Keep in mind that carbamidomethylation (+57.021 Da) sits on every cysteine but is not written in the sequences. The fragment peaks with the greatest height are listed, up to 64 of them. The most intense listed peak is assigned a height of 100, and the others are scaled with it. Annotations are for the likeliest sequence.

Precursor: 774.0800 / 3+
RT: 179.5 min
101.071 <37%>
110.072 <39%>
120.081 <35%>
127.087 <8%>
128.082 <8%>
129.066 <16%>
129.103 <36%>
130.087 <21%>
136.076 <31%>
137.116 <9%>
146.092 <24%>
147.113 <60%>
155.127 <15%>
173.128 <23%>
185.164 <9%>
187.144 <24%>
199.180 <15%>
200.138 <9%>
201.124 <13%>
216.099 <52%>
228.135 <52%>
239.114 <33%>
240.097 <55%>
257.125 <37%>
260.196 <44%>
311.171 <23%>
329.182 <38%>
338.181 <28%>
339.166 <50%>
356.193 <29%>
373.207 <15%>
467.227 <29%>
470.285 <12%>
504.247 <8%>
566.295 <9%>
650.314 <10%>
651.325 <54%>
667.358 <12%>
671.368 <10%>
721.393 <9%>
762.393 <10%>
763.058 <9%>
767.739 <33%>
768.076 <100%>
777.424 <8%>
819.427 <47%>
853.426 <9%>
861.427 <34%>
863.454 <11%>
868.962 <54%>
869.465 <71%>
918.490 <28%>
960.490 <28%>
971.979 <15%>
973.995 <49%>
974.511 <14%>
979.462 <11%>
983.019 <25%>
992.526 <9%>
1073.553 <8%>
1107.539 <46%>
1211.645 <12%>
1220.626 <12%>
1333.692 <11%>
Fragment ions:
147.113 → y1 +K
260.196 → y2 +I
861.427 → y8
960.490 → y9 +V
819.427 → y15++
868.962 → y16++ +V
918.490 → y17++ +V
983.019 → y18++ +Q[+0.9840]
257.125 → b2 +QQ
356.193 → b3 +V
129.103 → y1-H2O
130.087 → y1-NH3
974.511 → y18-NH3++
239.114 → b2-H2O
240.097 → b2-NH3
338.181 → b3-H2O
339.166 → b3-NH3
467.227 → b4-H2O
566.295 → b5-H2O
721.393 → b13-H2O++
101.071 → a1
768.076 → p-H2O+++
200.138 → internal QV-CO
228.135 → internal QV
110.072 → Imm-H
869.465 → y16++ isotope
Likeliest peptide: QQVQ[+0.9840]VVGLQEHLVNSADDVIK
Reliability: 0.55
Runners-up: QQVQVVGLQEHLVNSADDVIK selected as M+1 (prob. 0.35)
Taxon: Homo sapiens

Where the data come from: The sample under study is from Homo sapiens. Proteolytic enzyme: trypsin. Frag. method: HCD.